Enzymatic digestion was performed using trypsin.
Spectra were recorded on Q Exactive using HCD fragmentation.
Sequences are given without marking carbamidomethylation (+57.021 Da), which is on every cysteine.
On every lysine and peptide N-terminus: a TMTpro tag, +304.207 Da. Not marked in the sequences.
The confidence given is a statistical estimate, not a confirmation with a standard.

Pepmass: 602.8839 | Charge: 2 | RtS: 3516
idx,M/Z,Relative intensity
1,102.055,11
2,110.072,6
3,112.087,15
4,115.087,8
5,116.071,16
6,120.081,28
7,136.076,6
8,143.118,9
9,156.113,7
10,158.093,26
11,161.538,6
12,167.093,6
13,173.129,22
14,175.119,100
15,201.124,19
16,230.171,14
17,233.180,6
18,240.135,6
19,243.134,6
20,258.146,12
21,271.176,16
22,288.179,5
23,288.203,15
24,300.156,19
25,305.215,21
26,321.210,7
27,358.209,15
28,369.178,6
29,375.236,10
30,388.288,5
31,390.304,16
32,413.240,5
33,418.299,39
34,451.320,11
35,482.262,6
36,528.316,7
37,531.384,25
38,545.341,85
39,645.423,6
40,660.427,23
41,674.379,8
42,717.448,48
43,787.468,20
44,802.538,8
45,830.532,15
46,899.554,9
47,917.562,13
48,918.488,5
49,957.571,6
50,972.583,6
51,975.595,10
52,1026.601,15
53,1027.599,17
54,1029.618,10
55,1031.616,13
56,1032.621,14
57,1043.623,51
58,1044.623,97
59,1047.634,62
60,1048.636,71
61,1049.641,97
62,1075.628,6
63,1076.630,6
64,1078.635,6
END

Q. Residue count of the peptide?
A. It contains 8 residues.

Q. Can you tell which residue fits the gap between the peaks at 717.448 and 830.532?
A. It works out to 113.084, which fits leucine or isoleucine (L/I) (residue mass 113.084).

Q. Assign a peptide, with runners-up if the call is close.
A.
1. LLEGLSLR (prob. 99%)

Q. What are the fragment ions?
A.
mz,ion
102.055,immonium E
112.087,immonium R-NH3
158.093,y1-NH3
175.119,y1
240.135,int GLS-H2O
258.146,int GLS
271.176,y2-NH3
288.203,y2
300.156,int LEG
305.215,intact tag
358.209,y3-NH3
375.236,y3
390.304,a1
413.240,int LEGL
418.299,b1
528.316,y5-NH3
531.384,b2
545.341,y5
660.427,b3
674.379,y6
717.448,b4
787.468,y7
802.538,a5
830.532,b5
899.554,b6-H2O
917.562,b6